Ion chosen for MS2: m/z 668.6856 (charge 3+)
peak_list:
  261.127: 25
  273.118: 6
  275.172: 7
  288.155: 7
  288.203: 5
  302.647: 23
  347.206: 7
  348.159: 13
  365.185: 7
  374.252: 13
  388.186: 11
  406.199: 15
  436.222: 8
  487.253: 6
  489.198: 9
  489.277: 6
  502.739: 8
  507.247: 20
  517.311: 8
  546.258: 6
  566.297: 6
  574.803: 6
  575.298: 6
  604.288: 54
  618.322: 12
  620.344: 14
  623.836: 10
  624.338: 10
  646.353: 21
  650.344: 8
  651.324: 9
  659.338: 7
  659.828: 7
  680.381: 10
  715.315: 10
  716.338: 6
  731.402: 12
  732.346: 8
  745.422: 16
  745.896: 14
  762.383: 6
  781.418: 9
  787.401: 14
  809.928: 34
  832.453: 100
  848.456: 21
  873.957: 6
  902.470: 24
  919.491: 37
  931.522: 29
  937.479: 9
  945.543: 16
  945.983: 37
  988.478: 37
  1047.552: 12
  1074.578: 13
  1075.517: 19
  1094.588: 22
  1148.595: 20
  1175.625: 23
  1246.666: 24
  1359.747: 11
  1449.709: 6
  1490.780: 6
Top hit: ISGQGAMLATELTLEDARK
Confidence: 0.99
Matched intensity: 41%
Bond coverage: 16 of 18
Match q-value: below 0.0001
Protein match: Polyketide synthase type I (MXAN_4529, Q1D3S6)
Organism: Myxococcus xanthus
Order not shown by the fragments: A17-K19
Peak identities:
- 374.252: y3
- 489.277: y4
- 618.322: y5
- 731.402: y6
- 832.453: y7
- 945.543: y8
- 1074.578: y9
- 1175.625: y10
- 1246.666: y11
- 623.836: y11^2+
- 1359.747: y12
- 680.381: y12^2+
- 1490.780: y13
- 745.896: y13^2+
- 781.418: y14^2+
- 809.928: y15^2+
- 873.957: y16^2+
- 902.470: y17^2+
- 945.983: y18^2+
- 937.479: y18-NH3^2+
- 273.118: internal SGQ
- 624.338: y11^2+ 13C
Looks chimeric with: SVTQADILAAMSK [z=2] - b3 288.155, y3 365.185, y4 436.222, b5 487.253, y6 620.344, y8 848.456, y9 919.491, y10 1047.552, y11 1148.595

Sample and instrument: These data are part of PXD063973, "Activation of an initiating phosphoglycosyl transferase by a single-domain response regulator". In terms of species, the sample is from Myxococcus xanthus DK 1622. Experimental condition: strain: DK1622 background; material: cells. enzyme=trypsin. Recorded with HCD fragmentation (instrument: Orbitrap Exploris 480).